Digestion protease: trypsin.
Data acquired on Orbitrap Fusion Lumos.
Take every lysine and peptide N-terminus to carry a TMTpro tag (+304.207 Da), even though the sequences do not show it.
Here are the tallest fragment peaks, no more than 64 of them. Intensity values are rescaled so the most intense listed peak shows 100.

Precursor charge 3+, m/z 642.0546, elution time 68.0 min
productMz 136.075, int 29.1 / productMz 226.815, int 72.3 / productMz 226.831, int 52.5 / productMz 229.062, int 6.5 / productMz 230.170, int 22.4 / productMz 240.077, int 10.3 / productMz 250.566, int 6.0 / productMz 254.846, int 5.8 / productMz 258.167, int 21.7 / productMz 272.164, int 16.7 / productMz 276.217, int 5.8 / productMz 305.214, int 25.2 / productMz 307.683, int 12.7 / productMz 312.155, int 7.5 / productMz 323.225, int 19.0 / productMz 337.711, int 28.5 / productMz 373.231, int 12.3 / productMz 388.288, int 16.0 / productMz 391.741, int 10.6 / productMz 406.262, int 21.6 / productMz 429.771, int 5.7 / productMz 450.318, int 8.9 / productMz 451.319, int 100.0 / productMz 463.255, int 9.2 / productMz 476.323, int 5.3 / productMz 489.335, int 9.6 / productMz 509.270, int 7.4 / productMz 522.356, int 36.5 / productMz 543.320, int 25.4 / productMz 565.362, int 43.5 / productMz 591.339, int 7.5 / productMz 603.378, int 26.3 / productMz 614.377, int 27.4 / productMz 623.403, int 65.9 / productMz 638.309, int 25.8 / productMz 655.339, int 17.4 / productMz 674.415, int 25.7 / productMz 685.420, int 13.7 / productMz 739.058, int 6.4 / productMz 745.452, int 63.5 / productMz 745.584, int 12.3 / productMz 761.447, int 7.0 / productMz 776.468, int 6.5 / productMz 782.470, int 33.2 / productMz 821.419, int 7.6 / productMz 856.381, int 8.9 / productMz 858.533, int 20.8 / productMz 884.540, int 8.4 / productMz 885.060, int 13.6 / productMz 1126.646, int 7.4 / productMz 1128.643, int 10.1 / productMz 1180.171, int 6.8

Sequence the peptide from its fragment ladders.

The precursor ion (m/z 642.0546, charge 3+) has a neutral mass of 1923.142 Da.

y-ion series, C-terminus onward, starting at 19.018 (water plus a proton):
y1 451.319: +432.301 = K(+304.21)
y2 614.377: +163.058 = Y
y3 685.420: +71.043 = A
y4 782.470: +97.050 = P
End of the y ladder to MH+: 1141.68 = a stretch that the mass alone does not identify

From a start of one proton (1.007), the b ions read from the N-terminal end:
b2 489.335: +488.328 = possibly A + L/I, after taking off the terminal +304.21
b3 603.378: +114.043 = N
b4 674.415: +71.037 = A
b5 745.452: +71.037 = A
b6 858.533: +113.081 = L/I

Across the two ladders, b 858.533 to the complement of y 782.470: 284.15 = possibly Q + R

The steps fix <488.328>NAAL<284.15>PAYK, where a mass stands for residues that they leave open. Leu and Ile weigh the same, so both are written L.

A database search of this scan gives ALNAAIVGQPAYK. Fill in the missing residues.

The gap of 488.328 is [+304.2071]-AL, calculated 488.328.
The gap of 284.15 is VGQ, calculated 284.148.
Its calculated mass is 1923.144 Da, and the precursor gives 1923.142.

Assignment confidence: confident, 99%
Annotated peaks: {"y1": 451.319, "y2": 614.377, "y3": 685.420, "y4": 782.470, "y4^2": 391.741, "b2": 489.335, "b3": 603.378, "b4": 674.415, "b5": 745.452, "b6": 858.533, "imm(Y)": 136.075, "cleaved tag": 305.214}